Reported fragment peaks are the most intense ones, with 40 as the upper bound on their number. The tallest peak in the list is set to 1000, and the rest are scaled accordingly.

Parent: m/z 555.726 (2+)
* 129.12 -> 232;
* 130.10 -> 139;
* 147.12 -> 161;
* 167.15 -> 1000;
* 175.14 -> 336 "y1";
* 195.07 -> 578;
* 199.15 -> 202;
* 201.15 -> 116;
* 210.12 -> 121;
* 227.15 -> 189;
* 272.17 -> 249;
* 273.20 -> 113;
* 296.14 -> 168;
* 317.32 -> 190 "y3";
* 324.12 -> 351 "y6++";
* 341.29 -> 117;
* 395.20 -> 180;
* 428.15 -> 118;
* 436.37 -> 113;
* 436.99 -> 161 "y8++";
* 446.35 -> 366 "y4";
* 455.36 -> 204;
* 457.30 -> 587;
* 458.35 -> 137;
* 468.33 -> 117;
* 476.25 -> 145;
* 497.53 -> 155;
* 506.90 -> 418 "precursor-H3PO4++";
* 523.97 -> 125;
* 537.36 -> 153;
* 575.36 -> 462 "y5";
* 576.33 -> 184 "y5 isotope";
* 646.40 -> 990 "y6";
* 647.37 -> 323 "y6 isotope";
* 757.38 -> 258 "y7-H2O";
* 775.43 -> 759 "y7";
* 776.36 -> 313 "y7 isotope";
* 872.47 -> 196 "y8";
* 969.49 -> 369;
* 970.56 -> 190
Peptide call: AS[Phospho]PEAEEAAR
Assignment confidence: 99%
Other possibilities: none close
Modified residues: phosphorylation on S2
Formula: C41H68N13O21P
Calculated mass: 1109.4390 Da
Cleavages seen: 7 of 9
Source protein: Sprouty-related, EVH1 domain-containing protein 3 (Spred3, Q6P6N5)
Location: 285-294
Neutral mass: 1109.437 Da

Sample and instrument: This one is from Mus musculus. Recorded on Orbitrap Fusion Lumos. Fragment masses are of low resolution, good to about 0.5 m/z.